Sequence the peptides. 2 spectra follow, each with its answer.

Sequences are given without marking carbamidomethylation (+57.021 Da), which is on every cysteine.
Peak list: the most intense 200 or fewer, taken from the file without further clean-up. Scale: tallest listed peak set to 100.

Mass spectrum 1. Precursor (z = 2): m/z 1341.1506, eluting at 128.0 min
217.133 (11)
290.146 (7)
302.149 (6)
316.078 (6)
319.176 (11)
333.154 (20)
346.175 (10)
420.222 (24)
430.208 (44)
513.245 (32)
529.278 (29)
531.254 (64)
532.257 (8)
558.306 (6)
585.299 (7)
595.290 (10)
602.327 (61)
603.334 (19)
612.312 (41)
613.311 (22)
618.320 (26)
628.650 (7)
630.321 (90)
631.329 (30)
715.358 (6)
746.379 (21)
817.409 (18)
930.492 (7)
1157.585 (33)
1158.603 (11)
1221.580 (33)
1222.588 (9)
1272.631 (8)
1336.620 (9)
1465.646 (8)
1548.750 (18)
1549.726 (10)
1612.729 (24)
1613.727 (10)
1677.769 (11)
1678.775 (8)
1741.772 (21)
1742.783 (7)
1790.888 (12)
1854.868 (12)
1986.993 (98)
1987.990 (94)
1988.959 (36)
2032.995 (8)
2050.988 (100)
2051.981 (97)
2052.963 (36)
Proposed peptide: TPFGQVPVLEFEDGSM(ox)LAQSGAIDR picked at isotope +1
Assignment confidence: confident
Assignments:
ion	m/z
y2	290.146
internal PFG	302.149
internal FGQ	333.154
b3	346.175
internal PFGQ	430.208
b5-H2O	513.245
internal PFGQV	529.278
b5	531.254
b5 iso1	532.257
a6	602.327
a6 iso1	603.334
b6-H2O	612.312
b6-H2O iso1	613.311
y6	618.320
b6	630.321
b6 iso1	631.329
y7	746.379
y8	817.409
y9	930.492
y12-CH4SO	1157.585
y12	1221.580
y12 iso1	1222.588
y13	1336.620
y14	1465.646
y15	1612.729
y15 iso1	1613.727
y16-CH4SO	1677.769
y16-CH4SO iso1	1678.775
y16	1741.772
y16 iso1	1742.783
y17	1854.868
y19-H2O	2032.995
y19	2050.988
y19 iso1	2051.981

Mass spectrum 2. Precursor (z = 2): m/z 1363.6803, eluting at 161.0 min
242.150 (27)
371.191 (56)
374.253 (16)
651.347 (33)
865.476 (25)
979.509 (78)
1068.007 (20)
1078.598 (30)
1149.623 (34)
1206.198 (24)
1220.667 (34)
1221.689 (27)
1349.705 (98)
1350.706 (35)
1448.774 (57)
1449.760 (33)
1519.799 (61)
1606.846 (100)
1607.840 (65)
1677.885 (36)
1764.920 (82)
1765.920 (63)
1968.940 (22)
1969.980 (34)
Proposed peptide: LQELADSGFSASAVEAAVNTIEFSLR picked at isotope +1
Assignment confidence: confident
Assignments:
ion	m/z
b2	242.150
b3	371.191
y5	651.347
y7	865.476
y8	979.509
y9	1078.598
y10	1149.623
y11	1220.667
y12	1349.705
y12 iso1	1350.706
y13	1448.774
y14	1519.799
y15	1606.846
y15 iso1	1607.840
y16	1677.885
y17	1764.920
y17 iso1	1765.920

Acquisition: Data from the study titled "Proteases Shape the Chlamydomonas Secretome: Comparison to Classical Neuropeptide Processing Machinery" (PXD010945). Derived from Chlamydomonas reinhardtii. The sample was digested using trypsin. Source instrument: Orbitrap Fusion.